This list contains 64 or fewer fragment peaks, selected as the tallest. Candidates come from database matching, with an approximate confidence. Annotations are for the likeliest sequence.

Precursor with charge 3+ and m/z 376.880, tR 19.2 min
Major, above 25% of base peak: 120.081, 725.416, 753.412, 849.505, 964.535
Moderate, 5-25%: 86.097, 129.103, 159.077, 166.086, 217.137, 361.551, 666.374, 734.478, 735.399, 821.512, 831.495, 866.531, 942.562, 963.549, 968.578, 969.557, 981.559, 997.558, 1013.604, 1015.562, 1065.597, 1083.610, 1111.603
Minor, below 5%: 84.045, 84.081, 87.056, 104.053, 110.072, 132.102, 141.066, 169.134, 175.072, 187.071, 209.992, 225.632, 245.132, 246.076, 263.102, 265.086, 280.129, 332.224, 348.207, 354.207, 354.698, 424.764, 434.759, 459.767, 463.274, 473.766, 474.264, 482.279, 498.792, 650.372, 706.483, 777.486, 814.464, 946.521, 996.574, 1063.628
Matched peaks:
  166.086 y1
  280.129 y2
  814.464 y6
  942.562 y7
  1013.604 y8
  187.071 b2
  849.505 b7
  963.549 b8
  482.279 b8^2+
  263.102 y2-17
  463.274 y7-17^2+
  996.574 y8-17
  498.792 y8-17^2+
  831.495 b7-18
  946.521 b8-17
  473.766 b8-17^2+
  159.077 a2
  821.512 a7
  84.081 K-17 immonium
  86.097 L/I immonium
  87.056 N immonium
  110.072 H immonium
  120.081 F immonium
What it could be:
1. DAKKRIHNF (very high)
Mods: none
Intensity explained: 34%
Bond coverage: 5 of 8
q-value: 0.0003
From protein: Rhotekin-2 (RTKN2, Q8IZC4)
Position in protein: 350-358
Stretches of unproven order: K4-H7

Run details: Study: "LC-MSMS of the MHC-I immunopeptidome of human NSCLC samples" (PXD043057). This sample is of Homo sapiens origin. Digestion enzyme: none used. The spectra were recorded on orbitrap.